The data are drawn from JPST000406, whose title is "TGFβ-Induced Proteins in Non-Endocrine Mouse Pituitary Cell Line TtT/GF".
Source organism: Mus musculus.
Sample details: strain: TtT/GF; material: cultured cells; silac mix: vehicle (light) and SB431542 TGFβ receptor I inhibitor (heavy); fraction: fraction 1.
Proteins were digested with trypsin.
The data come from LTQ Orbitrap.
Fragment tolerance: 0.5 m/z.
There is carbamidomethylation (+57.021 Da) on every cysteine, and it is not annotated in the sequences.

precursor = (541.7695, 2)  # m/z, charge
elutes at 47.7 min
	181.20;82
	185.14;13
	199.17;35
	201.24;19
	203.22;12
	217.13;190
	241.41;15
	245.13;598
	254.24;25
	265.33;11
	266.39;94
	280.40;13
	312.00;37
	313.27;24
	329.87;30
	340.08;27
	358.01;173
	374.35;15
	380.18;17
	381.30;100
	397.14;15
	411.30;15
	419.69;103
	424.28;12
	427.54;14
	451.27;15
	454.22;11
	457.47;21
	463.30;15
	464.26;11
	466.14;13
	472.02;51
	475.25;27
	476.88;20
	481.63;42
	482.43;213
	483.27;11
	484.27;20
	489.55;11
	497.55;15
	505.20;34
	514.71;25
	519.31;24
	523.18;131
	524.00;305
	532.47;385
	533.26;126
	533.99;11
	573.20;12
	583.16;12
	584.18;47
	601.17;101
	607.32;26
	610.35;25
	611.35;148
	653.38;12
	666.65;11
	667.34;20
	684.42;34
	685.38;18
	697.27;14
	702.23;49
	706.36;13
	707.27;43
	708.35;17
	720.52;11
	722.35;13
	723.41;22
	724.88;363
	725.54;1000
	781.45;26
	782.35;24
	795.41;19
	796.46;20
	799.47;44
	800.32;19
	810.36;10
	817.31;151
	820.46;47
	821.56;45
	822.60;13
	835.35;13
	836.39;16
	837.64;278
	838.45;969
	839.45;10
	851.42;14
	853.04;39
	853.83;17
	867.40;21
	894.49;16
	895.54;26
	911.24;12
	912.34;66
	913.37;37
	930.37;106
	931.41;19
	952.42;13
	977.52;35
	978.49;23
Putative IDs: {"DEINETDLK[Label:13C(6)]": "99%"}
Formula: C38[13C]6H73N11O20
Matched intensity: 65%
Cleavages seen: 8 of 8
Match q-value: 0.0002
From protein: Amino acid transporter heavy chain SLC3A2 (Slc3a2, P10852)
Location: 163-171
Precursor neutral mass: 1081.524 Da
Peak identities:
217.13	a2
245.13	b2
266.39	y2
340.08	b3-H2O
358.01	b3
381.30	y3
419.69	y7²⁺
472.02	b4
482.43	y4
483.27	y4 isotope
484.27	y8²⁺
532.47	prec-H2O²⁺
584.18	b5-NH3
601.17	b5
611.35	y5
684.42	b6-H2O
685.38	b6-H2O isotope
702.23	b6
707.27	y6-H2O
725.54	y6
817.31	b7
820.46	y7-H2O
838.45	y7
839.45	y7 isotope
912.34	b8-H2O
930.37	b8
931.41	b8 isotope